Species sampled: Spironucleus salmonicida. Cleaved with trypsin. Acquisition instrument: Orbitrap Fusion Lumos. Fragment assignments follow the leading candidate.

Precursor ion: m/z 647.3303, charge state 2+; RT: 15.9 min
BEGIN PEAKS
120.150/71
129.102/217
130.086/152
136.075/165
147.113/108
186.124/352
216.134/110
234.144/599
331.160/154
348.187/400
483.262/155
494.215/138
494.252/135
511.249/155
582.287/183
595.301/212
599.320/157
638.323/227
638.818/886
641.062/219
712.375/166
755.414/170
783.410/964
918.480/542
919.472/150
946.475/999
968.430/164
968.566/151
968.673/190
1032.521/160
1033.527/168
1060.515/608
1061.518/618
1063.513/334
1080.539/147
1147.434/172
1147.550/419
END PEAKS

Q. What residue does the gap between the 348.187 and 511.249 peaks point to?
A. Delta = 163.062; match: tyrosine (Y) (residue mass 163.063).

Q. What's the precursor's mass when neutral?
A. By the relation M = (m/z − 1.00728) × 2, M is 1292.646 Da.

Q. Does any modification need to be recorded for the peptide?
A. Modifications to report: none.

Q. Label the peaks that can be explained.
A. y1 +K at 147.113, y2 +S at 234.144, y3 +N at 348.187, y4 +Y at 511.249, y5 +A at 582.287, y8^2+ +RLN at 483.262, y9 +D at 1080.539, b6 at 712.375, b7 +A at 783.410, b8 +Y at 946.475, b9 +N at 1060.515, b10 +S at 1147.550, y1-H2O at 129.102, y1-NH3 at 130.086, y2-H2O at 216.134, y3-NH3 at 331.160, y9-NH3 at 1063.513, a2 at 186.124, a7 at 755.414, a8 at 918.480, a9 at 1032.521, parent-H2O^2+ at 638.323, parent-NH3^2+ at 638.818, Imm-Y at 136.075, a9 iso1 at 1033.527, b9 iso1 at 1061.518

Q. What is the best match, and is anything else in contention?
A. NVDRLNAYNSK (99%)

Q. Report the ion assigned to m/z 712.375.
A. m/z 712.375 is identified as b6, representing the first 6 residues (NVDRLN), charge 1+.

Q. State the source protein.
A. Ribosomal protein L13 (SS50377_18978, V6LAZ2), residues 114 to 124.

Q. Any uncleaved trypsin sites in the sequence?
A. missed=1; after R4.